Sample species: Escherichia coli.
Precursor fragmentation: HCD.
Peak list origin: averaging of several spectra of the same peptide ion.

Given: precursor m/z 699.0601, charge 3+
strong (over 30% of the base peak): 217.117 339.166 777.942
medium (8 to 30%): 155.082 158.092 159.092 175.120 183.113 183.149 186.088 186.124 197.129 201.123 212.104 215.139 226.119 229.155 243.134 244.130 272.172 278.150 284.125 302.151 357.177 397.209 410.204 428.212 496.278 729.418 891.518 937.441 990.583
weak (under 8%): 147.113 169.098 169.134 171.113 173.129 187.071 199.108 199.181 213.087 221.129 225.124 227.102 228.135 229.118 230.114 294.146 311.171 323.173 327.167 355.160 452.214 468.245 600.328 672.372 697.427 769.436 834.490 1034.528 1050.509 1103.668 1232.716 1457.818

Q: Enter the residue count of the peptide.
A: The peptide is 19 residues long.

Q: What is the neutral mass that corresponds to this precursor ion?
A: 2094.158 Da, where the mass equals 3 times (m/z − 1.00728).

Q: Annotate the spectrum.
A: 175.120: y1 +R | 272.172: y2 +P | 697.427: y6 | 834.490: y7 +H | 891.518: y8 +G | 990.583: y9 +V | 1103.668: y10 +L | 1232.716: y11 +E | 1457.818: y13 +PQ | 729.418: y13^2 | 777.942: y14^2 +P | 243.134: b2 +EL | 357.177: b3 +N | 428.212: b4 +A | 158.092: y1-NH3 | 672.372: y12-NH3^2 | 769.436: y14-NH3^2 | 225.124: b2-H2O | 339.166: b3-H2O | 410.204: b4-H2O | 215.139: a2 | 186.088: internal NA | 226.119: internal PQ | 228.135: internal LN | 323.173: internal PPQ | 355.160: internal PQE | 452.214: internal PPQE | 468.245: internal PQEL

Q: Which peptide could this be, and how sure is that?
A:
1) ELNAIPPQELVGHQLALPR, 0.99

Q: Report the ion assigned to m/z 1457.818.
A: What appears at m/z 1457.818 is y13, namely the last 13 residues (PQELVGHQLALPR), charge 1+.

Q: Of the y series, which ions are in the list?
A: y1, y2, y6, y7, y8, y9, y10, y11, y13 and y14.